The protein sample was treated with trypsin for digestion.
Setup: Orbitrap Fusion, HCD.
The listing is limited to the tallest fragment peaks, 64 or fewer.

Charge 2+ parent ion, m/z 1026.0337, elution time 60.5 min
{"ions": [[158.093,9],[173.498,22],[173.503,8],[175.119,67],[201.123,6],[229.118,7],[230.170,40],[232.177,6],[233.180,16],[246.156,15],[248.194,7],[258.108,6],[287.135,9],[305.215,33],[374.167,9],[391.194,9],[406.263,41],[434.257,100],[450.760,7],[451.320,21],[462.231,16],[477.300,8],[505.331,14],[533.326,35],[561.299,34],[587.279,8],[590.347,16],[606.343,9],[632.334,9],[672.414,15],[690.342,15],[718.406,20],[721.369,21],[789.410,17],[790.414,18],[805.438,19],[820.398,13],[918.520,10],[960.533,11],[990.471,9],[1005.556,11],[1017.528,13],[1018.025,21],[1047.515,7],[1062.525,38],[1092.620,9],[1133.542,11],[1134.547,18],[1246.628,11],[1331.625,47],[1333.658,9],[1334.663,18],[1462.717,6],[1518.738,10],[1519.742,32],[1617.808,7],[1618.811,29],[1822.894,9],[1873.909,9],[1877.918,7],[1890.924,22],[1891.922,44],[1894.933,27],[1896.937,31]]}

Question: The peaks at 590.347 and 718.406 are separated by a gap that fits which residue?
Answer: The interval measures 128.059 and matches glutamine (Q), residue mass 128.059.

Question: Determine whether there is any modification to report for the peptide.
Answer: Yes: a TMTpro tag on the N-terminus.

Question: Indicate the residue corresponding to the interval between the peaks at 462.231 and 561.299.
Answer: The match is valine (V): gap 99.068, residue mass 99.068.

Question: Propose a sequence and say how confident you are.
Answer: (+304.21)-EVGQSLSQEVEVASER [99%]

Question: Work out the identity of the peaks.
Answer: y1-NH3 at 158.093; y1 at 175.119; int. SL at 201.123; int. EV at 229.118; int. QE at 258.108; y2-NH3 at 287.135; whole tag at 305.215; y3-NH3 at 374.167; y3 at 391.194; a1 at 406.263; b1 at 434.257; y4 at 462.231; a2 at 505.331; b2 at 533.326; y5 at 561.299; b3 at 590.347; y6 at 690.342; b4 at 718.406; y7 at 789.410; b5 at 805.438; b6 at 918.520; b7 at 1005.556; precursor-NH3^2 at 1017.528; precursor-NH3^2 isotope at 1018.025; y10 at 1133.542; y11 at 1246.628; y12 at 1333.658; y14 at 1518.738; y15 at 1617.808
Likely also present: (+304.21)-TAEDGPDLEMLSGQER [z=2] - b2 at 477.300; b3 at 606.343; b4 at 721.369; y7 at 820.398; b7 at 990.471; y9 at 1062.525; y12 at 1331.625